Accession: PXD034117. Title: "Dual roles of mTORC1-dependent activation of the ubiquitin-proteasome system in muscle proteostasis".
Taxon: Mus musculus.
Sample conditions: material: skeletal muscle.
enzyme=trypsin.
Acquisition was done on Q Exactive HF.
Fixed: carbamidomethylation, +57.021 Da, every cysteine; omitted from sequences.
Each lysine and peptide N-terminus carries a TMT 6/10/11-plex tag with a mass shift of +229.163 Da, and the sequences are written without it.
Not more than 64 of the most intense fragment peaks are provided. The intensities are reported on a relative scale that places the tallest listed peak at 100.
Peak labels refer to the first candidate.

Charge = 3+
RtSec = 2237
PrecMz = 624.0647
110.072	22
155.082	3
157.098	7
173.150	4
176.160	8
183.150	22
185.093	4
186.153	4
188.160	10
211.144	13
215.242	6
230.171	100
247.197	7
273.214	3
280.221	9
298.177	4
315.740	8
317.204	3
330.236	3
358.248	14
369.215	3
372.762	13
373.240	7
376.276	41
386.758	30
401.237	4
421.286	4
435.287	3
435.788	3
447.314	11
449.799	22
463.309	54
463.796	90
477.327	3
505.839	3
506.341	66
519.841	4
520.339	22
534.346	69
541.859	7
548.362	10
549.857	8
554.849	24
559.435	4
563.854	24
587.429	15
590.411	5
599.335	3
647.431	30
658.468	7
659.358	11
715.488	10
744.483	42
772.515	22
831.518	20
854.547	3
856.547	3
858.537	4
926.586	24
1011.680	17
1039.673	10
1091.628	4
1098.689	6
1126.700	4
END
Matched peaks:
* 376.276 = y1
* 463.309 = y2
* 534.346 = y3
* 647.431 = y4
* 744.483 = y5
* 831.518 = y6
* 587.429 = b1
* 658.468 = b2
* 715.488 = b3
* 358.248 = b3++
* 772.515 = b4
* 386.758 = b4++
* 435.287 = b5++
* 926.586 = b6
* 463.796 = b6++
* 1039.673 = b7
* 520.339 = b7++
* 1126.700 = b8
* 563.854 = b8++
* 554.849 = b8-H2O++
* 559.435 = a1
* 1011.680 = a7
* 155.082 = internal GP
* 157.098 = internal SP-CO
* 183.150 = internal PL-CO
* 185.093 = internal SP
* 211.144 = internal PL
* 298.177 = internal ISP
* 369.215 = internal SPLA
* 230.171 = intact tag
* 435.788 = b5++ isotope
Interpretation: KAGGPGISPLASK - 0.99
PTMs: only the fixed ones; Formula: C76[13C]12H151N18[15N]3O22; Monoisotopic mass: 1869.1656 Da; Explained intensity: 72%; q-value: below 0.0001; Species: Mus musculus; Residues the ladder does not order: none